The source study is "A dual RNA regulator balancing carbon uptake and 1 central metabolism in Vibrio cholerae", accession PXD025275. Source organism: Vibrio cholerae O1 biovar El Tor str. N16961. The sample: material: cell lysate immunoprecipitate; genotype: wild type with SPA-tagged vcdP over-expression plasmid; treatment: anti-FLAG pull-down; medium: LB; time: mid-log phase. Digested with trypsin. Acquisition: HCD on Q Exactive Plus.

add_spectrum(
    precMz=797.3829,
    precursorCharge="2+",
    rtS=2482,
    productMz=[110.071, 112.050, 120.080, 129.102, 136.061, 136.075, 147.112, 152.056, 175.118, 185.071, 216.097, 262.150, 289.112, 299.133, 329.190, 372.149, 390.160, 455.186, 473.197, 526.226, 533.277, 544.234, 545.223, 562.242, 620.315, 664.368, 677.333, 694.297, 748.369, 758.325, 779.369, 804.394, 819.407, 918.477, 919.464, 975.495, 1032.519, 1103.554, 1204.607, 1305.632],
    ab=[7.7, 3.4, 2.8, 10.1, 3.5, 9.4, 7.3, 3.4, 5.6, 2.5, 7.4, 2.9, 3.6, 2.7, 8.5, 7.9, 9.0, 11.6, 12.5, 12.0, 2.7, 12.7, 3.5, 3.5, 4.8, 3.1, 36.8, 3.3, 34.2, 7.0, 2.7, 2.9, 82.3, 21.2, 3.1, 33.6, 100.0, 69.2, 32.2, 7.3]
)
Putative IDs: {"SSNTTAGGVAAGSGFGPR": "99%"}
Modified residues: none | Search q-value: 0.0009 | Species: Vibrio cholerae | Measured neutral mass: 1592.751 Da | Stretches of unproven order: S1-N3, G14-F15, G16-P17
Peaks accounted for:
imm F	120.080
y1	175.118
int(NT)	216.097
b3	289.112
y3	329.190
b4-H2O	372.149
b4	390.160
b5-H2O	473.197
y5	533.277
b6-H2O	544.234
b6-NH3	545.223
b6	562.242
y6	620.315
y7	677.333
y8	748.369
b9-NH3	758.325
y9	819.407
y10	918.477
y11	975.495
y12	1032.519
y13	1103.554
y14	1204.607
y15	1305.632